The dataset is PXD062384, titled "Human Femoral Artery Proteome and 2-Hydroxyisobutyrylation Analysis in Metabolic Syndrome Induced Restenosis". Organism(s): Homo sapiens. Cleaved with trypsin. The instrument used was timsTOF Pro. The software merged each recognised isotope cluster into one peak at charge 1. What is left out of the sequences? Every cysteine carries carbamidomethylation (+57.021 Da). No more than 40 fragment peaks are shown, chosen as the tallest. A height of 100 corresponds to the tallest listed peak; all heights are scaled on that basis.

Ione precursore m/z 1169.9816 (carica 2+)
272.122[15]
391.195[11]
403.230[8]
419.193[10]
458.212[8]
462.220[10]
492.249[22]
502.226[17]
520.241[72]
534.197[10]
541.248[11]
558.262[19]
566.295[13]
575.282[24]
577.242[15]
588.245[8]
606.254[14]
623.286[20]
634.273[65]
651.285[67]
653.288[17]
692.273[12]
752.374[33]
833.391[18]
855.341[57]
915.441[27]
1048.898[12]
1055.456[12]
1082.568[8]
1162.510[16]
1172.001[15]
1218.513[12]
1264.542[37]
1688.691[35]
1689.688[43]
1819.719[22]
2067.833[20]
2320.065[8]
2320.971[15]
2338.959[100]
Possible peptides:
1) GDVFTMPEDEYTVYDDGEEK 0.99
Calculated mass: 2337.9471 Da; Mass error: +0.7 ppm; Bond coverage: 10 of 19; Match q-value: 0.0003; Order not fixed by the main ion series: G1-V3, P7-E10, T12-V13, G17-K20
Fragment annotation: 272.122 is b3+, 391.195 is a4+, 419.193 is b4+, 462.220 is y4+, 492.249 is a5+, 502.226 is b5-H2O+, 520.241 is b5+, 577.242 is y5+, 623.286 is a6+, 651.285 is b6+, 692.273 is y6+, 855.341 is y7+, 1055.456 is y9+, 1218.513 is y10+, 1688.691 is y14+, 1689.688 is y14+ 13C, 1819.719 is y15+, 2067.833 is y17+, 2338.959 is p+